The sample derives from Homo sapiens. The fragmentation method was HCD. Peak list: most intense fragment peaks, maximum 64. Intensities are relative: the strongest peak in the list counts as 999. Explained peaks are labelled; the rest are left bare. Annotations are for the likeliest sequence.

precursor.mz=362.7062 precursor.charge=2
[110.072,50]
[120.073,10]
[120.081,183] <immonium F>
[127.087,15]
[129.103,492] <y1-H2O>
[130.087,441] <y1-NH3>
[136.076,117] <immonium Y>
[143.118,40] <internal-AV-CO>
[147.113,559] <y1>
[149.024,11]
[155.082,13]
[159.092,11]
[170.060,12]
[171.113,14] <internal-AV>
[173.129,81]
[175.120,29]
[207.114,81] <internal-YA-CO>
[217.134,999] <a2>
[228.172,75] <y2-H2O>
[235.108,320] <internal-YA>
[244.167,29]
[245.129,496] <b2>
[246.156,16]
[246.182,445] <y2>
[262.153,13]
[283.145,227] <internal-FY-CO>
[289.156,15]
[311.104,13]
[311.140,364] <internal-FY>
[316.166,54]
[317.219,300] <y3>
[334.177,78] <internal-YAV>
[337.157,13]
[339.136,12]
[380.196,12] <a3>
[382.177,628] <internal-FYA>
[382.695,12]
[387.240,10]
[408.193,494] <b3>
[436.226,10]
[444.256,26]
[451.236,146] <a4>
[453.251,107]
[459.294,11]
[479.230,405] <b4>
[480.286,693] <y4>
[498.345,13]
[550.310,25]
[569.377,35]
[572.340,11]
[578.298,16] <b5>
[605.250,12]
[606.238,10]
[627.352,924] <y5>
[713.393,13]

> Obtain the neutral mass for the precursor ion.
Result 723.398 Da; calc: (m/z − 1.00728) × 2.

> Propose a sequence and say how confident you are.
PFYAVK
Match confidence: 98%
Could also be: none close

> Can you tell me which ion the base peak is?
The signal at m/z 217.134 is annotated a2: the first 2 residues (PF), charge 1+, minus CO.

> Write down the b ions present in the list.
b2, b3, b4 and b5.

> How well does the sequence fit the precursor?
The m/z calculates to 362.7051, so the error is +3.2 ppm.

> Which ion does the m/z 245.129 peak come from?
The peak at m/z 245.129 comes from b2, that is, the first 2 residues (PF), charge 1+.